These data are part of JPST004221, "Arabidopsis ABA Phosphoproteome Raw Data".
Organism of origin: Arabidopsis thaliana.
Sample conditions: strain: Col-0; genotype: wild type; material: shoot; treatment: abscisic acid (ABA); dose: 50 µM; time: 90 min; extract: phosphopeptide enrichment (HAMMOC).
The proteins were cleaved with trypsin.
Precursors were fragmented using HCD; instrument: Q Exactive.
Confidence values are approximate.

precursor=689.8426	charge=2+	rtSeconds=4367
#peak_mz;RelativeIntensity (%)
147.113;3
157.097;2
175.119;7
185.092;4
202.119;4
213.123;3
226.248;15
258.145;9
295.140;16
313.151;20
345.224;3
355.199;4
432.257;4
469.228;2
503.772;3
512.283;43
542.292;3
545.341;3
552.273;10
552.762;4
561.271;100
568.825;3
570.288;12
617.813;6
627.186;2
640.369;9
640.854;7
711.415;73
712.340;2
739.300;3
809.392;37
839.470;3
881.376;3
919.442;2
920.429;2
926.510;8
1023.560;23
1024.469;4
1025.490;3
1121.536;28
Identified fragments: 175.119 [y1 +R], 345.224 [y3 +GI], 432.257 [y4 +S], 545.341 [y5 +L], 712.340 [y6 +S[Phospho]], 809.392 [y7 +P], 469.228 [y8 2+ +Q], 1121.536 [y10 +PS], 561.271 [y10 2+], 617.813 [y11 2+ +L], 258.145 [b3 +SGL], 355.199 [b4 +P], 570.288 [b6 +SQ], 711.415 [y7-H3PO4], 839.470 [y8-H3PO4], 919.442 [y8-H2O], 920.429 [y8-NH3], 926.510 [y9-H3PO4], 1023.560 [y10-H3PO4], 512.283 [y10-H3PO4 2+], 552.762 [y10-NH3 2+], 568.825 [y11-H3PO4 2+], 552.273 [b6-H2O], 542.292 [a6], 640.854 [parent-H3PO4 2+], 157.097 [int(PS-CO)], 185.092 [int(PS)], 295.140 [int(PSQ-H2O)], 313.151 [int(PSQ)]
Best match: SGLPSQPS[Phospho]LSGIR 99%
Modified residues: phosphorylation on S8; Elemental formula: C55H96N17O22P; Theoretical neutral mass: 1377.6653 Da; Intensity explained: 90%; Bonds covered: 10 of 12; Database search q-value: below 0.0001; Observed mass: 1377.671 Da; Order taken from the database: S1-G2, G11-I12